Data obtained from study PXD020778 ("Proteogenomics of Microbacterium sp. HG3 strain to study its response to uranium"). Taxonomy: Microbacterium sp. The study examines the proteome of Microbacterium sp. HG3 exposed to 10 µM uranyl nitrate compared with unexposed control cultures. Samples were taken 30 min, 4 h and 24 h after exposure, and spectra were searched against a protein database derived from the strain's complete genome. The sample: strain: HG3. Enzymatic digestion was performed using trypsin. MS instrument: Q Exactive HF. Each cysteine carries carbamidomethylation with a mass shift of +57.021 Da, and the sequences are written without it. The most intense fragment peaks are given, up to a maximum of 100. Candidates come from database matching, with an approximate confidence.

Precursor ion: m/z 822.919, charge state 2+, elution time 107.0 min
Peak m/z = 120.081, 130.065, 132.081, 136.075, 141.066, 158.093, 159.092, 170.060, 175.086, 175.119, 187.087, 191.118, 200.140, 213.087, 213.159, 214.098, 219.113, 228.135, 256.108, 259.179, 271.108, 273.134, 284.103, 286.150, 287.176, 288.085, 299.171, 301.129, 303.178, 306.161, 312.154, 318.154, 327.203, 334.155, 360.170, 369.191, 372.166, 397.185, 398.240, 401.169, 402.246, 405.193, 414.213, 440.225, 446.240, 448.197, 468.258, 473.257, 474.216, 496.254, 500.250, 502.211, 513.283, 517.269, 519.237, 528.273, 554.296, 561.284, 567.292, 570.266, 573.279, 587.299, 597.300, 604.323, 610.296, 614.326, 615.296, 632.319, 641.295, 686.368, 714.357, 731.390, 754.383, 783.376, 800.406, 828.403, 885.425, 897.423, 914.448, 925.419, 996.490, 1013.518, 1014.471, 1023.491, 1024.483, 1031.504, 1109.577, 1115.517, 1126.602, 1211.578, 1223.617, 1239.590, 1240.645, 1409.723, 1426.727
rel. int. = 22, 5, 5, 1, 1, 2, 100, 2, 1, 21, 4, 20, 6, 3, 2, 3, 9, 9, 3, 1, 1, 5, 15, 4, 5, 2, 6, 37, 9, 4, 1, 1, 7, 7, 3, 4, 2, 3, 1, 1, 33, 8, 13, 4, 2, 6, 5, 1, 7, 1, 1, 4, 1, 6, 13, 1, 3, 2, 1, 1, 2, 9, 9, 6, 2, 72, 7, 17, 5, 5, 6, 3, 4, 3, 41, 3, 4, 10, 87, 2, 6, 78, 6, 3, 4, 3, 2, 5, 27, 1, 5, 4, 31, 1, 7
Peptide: AFWNLVNWPDVQR, 0.99
PTMs: none; Formula: C78H109N21O19; Calculated mass: 1643.8209 Da; Explained intensity: 83%; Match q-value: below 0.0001; Order not shown by the fragments: A1-F2
Marked peaks: 120.081 imm. F; 158.093 y1-NH3; 159.092 imm. W; 175.119 y1; 191.118 a2; 200.140 int. NL-CO; 213.087 int. PD; 213.159 int. LV; 219.113 b2; 228.135 int. NL; 273.134 int. WN-CO; 286.150 y2-NH3; 301.129 int. WN; 303.178 y2; 306.161 int. FW-CO; 312.154 int. PDV; 327.203 int. NLV; 334.155 int. FW; 402.246 y3; 405.193 b3; 414.213 int. WNL; 448.197 int. FWN; 500.250 y4-NH3; 502.211 b4-NH3; 513.283 int. WNLV; 517.269 y4; 519.237 b4; 561.284 int. FWNL; 597.300 y5-NH3; 604.323 a5; 614.326 y5; 615.296 b5-NH3; 632.319 b5; 714.357 b6-NH3; 731.390 b6; 783.376 y6-NH3; 800.406 y6; 828.403 b7-NH3; 897.423 y7-NH3; 914.448 y7; 996.490 y8-NH3; 1013.518 y8; 1031.504 b8; 1109.577 y9-NH3; 1126.602 y9; 1223.617 y10-NH3; 1240.645 y10; 1426.727 y11